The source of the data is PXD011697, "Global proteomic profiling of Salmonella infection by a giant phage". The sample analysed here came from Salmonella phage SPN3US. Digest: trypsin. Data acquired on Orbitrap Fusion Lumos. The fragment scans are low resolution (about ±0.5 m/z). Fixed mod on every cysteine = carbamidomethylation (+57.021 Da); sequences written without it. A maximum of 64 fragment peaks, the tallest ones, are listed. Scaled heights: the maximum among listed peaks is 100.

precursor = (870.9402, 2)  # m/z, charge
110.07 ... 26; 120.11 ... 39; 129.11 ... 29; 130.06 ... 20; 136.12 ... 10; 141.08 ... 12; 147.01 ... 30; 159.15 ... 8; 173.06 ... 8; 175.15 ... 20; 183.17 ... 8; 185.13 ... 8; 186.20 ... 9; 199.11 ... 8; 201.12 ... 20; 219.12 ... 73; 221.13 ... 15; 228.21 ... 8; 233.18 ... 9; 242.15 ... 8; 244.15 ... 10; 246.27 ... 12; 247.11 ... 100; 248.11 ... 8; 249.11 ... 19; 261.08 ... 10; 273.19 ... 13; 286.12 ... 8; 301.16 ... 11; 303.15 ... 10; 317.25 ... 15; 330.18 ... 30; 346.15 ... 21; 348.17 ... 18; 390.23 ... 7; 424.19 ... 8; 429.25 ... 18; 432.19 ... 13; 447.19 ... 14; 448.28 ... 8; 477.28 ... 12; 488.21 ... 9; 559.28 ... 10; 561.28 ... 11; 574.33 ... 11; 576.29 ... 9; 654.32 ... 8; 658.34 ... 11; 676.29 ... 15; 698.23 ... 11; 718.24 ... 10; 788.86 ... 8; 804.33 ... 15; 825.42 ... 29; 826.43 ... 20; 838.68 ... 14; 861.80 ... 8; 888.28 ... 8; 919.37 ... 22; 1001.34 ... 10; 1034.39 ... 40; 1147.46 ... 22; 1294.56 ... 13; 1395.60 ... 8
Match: VFVTFLN(+0.98)DKDEDAVK [0.99]
Mods: deamidation on N7; Chemical formula: C79H121N17O27; Precursor mass error: +2.3 ppm
Peaks accounted for:
110.07 ... 26 unassigned; 120.11 ... 39 immonium F; 129.11 ... 29 y1-H2O; 130.06 ... 20 unassigned; 136.12 ... 10 unassigned; 141.08 ... 12 unassigned; 147.01 ... 30 y1; 159.15 ... 8 unassigned; 173.06 ... 8 unassigned; 175.15 ... 20 unassigned; 183.17 ... 8 unassigned; 185.13 ... 8 unassigned; 186.20 ... 9 unassigned; 199.11 ... 8 unassigned; 201.12 ... 20 unassigned; 219.12 ... 73 a2; 221.13 ... 15 unassigned; 228.21 ... 8 y2-H2O; 233.18 ... 9 unassigned; 242.15 ... 8 unassigned; 244.15 ... 10 unassigned; 246.27 ... 12 unassigned; 247.11 ... 100 b2; 248.11 ... 8 unassigned; 249.11 ... 19 unassigned; 261.08 ... 10 unassigned; 273.19 ... 13 unassigned; 286.12 ... 8 unassigned; 301.16 ... 11 unassigned; 303.15 ... 10 unassigned; 317.25 ... 15 y3; 330.18 ... 30 unassigned; 346.15 ... 21 b3; 348.17 ... 18 unassigned; 390.23 ... 7 unassigned; 424.19 ... 8 unassigned; 429.25 ... 18 b4-H2O; 432.19 ... 13 y4; 447.19 ... 14 b4; 448.28 ... 8 unassigned; 477.28 ... 12 unassigned; 488.21 ... 9 unassigned; 559.28 ... 10 unassigned; 561.28 ... 11 y5; 574.33 ... 11 y10 2+; 576.29 ... 9 b5-H2O; 654.32 ... 8 unassigned; 658.34 ... 11 y6-H2O; 676.29 ... 15 y6; 698.23 ... 11 y12 2+; 718.24 ... 10 unassigned; 788.86 ... 8 b14-H2O 2+; 804.33 ... 15 y7; 825.42 ... 29 unassigned; 826.43 ... 20 unassigned; 838.68 ... 14 unassigned; 861.80 ... 8 prec-H2O 2+; 888.28 ... 8 unassigned; 919.37 ... 22 y8; 1001.34 ... 10 unassigned; 1034.39 ... 40 y9; 1147.46 ... 22 y10; 1294.56 ... 13 y11; 1395.60 ... 8 y12